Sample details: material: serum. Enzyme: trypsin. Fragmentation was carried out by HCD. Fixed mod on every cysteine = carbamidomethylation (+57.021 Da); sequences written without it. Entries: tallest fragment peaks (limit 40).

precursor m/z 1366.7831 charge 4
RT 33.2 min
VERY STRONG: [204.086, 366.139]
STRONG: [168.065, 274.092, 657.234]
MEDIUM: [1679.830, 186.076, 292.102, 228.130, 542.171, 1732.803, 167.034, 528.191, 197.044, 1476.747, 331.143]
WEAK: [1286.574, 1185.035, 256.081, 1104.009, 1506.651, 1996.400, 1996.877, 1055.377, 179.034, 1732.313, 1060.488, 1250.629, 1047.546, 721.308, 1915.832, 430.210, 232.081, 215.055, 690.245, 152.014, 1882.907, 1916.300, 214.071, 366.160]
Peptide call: no confident match
Observed mass: 5463.103 Da